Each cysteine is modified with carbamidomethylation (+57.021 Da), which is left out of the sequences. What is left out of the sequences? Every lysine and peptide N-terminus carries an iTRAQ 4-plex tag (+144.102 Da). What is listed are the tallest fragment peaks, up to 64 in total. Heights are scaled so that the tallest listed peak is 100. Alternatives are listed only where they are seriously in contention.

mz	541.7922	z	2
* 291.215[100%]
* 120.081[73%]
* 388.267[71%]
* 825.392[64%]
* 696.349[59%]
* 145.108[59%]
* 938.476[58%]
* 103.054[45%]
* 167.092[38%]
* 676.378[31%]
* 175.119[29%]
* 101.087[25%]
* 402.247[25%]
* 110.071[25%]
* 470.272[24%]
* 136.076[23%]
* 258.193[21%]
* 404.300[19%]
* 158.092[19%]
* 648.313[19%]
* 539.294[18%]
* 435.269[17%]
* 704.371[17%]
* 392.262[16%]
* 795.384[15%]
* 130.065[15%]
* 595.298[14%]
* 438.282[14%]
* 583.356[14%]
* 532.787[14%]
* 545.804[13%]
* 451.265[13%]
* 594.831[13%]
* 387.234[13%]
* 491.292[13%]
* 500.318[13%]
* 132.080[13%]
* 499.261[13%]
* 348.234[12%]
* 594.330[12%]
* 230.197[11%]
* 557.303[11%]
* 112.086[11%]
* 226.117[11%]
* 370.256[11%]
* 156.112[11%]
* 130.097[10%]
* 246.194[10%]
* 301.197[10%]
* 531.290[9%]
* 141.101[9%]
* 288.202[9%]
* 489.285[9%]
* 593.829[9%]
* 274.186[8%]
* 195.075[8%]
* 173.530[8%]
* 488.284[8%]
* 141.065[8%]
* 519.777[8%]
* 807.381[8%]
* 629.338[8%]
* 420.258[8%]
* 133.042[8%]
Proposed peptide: LETCFLR
Est. probability: 0.99
Next best: -
Elemental formula: C45[13C]3H79N12[15N]O13S; Mass error: -1.2 ppm; Explained intensity: 37%; Bond coverage: 6 of 6; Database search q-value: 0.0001; Organism: Homo sapiens; Precursor neutral mass: 1081.570 Da; Residues the ladder does not order: none
Peak annotations:
* 175.119 = y1
* 288.202 = y2
* 435.269 = y3
* 595.298 = y4
* 696.349 = y5
* 825.392 = y6
* 258.193 = b1
* 387.234 = b2
* 488.284 = b3
* 648.313 = b4
* 795.384 = b5
* 158.092 = y1-NH3
* 807.381 = y6-H2O
* 470.272 = b3-H2O
* 230.197 = a1
* 532.787 = prec-H2O²⁺
* 112.086 = immonium R-NH3
* 120.081 = immonium F
* 133.042 = immonium C(cam)
* 145.108 = tag ion

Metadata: In terms of species, the sample is from Homo sapiens. Conditions of this sample: material: brain vessel tissue; groups in itraq mix: control and three intracranial aneurysm subgroups (pooled). Peptides were generated by digestion with trypsin. Run on LTQ Orbitrap, fragmented with HCD.